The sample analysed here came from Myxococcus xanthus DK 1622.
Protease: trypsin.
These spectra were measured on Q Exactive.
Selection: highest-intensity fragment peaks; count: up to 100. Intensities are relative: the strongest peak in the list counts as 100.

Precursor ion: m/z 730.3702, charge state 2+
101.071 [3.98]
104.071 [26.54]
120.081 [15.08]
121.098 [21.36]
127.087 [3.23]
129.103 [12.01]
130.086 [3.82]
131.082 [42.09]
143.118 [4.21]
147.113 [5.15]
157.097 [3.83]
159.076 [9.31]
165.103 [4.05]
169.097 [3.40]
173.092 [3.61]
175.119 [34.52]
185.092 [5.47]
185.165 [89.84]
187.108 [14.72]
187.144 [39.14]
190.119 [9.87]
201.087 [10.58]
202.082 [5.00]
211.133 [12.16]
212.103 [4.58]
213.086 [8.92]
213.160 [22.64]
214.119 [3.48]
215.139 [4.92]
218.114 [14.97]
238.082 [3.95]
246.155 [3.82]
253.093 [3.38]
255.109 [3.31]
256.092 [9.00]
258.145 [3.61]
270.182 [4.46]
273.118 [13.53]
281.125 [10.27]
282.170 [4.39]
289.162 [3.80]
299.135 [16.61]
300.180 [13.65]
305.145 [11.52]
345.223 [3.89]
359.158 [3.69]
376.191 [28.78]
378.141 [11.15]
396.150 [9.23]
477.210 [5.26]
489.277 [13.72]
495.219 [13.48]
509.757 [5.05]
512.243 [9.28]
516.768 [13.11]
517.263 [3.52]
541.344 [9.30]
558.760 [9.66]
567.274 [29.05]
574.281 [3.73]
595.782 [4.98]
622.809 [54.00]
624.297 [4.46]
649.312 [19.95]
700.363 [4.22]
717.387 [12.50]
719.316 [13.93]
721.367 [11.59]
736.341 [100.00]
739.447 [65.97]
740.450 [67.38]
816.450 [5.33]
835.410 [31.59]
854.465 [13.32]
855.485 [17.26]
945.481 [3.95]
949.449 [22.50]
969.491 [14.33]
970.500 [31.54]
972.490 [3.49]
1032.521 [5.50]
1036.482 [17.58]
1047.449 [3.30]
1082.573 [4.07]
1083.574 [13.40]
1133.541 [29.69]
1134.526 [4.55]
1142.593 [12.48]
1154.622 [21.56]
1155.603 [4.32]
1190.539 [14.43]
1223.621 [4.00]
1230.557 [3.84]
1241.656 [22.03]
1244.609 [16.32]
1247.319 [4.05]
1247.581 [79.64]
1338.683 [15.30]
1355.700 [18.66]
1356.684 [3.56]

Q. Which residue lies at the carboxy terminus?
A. R = arginine.

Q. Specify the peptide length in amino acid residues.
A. 14 residues in total.

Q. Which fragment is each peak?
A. y1+ +R = 175.119, y2+ +N = 289.162, y3+ +S = 376.191, y4+ +L = 489.277, y5+ +C(cam) = 649.312, y6+ +S = 736.341, y7+ +V = 835.410, y8+ +N = 949.449, y9+ +S = 1036.482, y10+ +P = 1133.541, y10++ = 567.274, y11++ +G = 595.782, y12+ +G = 1247.581, y12++ = 624.297, b2+ +LV = 213.160, b3+ +G = 270.182, y6-NH3+ = 719.316, y10-NH3++ = 558.760, y12-NH3+ = 1230.557, a2+ = 185.165, parent-H2O++ = 721.367, int GGP = 212.103, int VGG = 214.119, int PSN-H2O = 281.125, int PSN = 299.135

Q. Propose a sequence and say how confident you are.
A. LVGGPSNVSC(cam)LSNR
Certainty: 99%
Other contenders: none in contention

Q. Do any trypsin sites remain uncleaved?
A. No.

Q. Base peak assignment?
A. The signal at m/z 736.341 corresponds to y6+, namely the last 6 residues (SCLSNR), charge 1+.

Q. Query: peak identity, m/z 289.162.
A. m/z 289.162 is identified as y2+, representing the last 2 residues (NR), charge 1+.